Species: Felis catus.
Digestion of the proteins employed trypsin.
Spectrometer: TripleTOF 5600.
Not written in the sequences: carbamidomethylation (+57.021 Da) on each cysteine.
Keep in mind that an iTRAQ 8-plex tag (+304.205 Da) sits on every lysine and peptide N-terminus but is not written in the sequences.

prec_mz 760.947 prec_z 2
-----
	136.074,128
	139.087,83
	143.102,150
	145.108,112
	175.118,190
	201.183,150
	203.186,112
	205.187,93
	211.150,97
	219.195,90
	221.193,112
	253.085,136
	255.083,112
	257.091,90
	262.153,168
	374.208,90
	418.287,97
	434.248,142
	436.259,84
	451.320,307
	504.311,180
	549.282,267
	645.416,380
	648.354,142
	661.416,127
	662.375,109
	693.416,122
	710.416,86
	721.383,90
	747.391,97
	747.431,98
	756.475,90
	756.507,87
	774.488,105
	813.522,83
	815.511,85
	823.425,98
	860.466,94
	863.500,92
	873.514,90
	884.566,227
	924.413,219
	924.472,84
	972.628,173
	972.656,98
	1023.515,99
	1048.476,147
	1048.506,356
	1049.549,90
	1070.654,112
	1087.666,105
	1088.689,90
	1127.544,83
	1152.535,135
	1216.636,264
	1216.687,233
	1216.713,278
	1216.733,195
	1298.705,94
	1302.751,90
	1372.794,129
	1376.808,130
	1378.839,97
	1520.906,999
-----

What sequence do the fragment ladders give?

From precursor m/z 760.947 and charge 2+, the neutral mass comes to 1519.879 Da.

Series: y; read from: C-terminus; start: water plus a proton (19.018):
y1 175.118: +156.100 = R
y? 661.416: +486.298 = an unread stretch
y? 774.488: +113.072 = L/I
y? 972.628: +198.140 = tentatively V + V
y? 1087.666: +115.038 = D
What remains between the final y ion and the whole peptide (MH+)? 433.22 = E with the terminal +304.21

For the b series, read from the N-terminus and start from a proton (1.007):
b1 434.248: +433.241 = E with the terminal +304.21
b2 549.282: +115.034 = D
b3 648.354: +99.072 = V
b4 747.431: +99.077 = V
b? 1070.654: +323.223 = an unread stretch
Subtracting water and the last b ion from MH+: 432.22 = an unread stretch

Joining the ladders at b 1070.654 and y 661.416: 210.18 = an unread stretch
Joining the ladders at b 1070.654 and y 175.118: 276.12 = a gap, perhaps E + F

The steps fix EDVVL[210.18][276.12]R, where a mass stands for residues that they leave open. Leu and Ile weigh the same, so both are written L.

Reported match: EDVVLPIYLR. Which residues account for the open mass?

210.18 = PI (calculated 210.137)
276.12 = YL (calculated 276.147)
The peptide's calculated mass is 1519.892 Da.

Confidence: near certain, 99%
Peaks accounted for: 136.07 immonium Y, 175.12 y1, 434.25 b1, 549.28 b2, 648.35 b3, 661.42 y5, 747.43 b4, 774.49 y6, 972.63 y8, 1070.65 b7, 1087.67 y9, 1520.91 parent